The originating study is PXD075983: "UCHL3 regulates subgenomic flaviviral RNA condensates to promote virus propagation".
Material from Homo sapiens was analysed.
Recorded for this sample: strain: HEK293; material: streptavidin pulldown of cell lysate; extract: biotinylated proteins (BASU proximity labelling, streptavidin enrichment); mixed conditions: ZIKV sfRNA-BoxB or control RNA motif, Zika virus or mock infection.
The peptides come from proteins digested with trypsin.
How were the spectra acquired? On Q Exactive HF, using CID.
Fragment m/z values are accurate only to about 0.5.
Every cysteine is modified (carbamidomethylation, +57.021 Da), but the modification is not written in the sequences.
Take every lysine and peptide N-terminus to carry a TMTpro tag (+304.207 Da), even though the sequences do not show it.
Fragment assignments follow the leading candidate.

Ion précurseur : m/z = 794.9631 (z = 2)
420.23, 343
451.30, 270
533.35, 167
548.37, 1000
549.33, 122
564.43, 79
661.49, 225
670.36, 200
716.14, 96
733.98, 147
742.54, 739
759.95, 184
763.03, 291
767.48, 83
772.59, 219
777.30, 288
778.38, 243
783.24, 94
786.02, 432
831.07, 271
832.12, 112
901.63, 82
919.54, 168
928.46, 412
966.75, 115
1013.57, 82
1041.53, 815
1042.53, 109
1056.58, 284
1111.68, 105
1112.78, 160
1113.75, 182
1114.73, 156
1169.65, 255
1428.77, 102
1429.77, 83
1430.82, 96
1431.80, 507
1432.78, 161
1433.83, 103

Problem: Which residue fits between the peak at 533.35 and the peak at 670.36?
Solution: The match is histidine (H): gap 137.01, residue mass 137.06.

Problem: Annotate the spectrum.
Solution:
548.37 y2
1041.53 b6
786.02 precursor-H2O²⁺
928.46 b5
420.23 b1
1056.58 y6
451.30 y1
1169.65 y7
661.49 y3
670.36 b3
919.54 y5
533.35 b2
549.33 y2 isotope
1042.53 b6 isotope
1013.57 a6

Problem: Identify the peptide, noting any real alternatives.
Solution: DIHEELPK (prob. 99%)

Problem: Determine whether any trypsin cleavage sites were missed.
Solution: None were missed.

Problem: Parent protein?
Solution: Guanine nucleotide-binding protein-like 3 (GNL3, Q9BVP2), residues 468 to 475.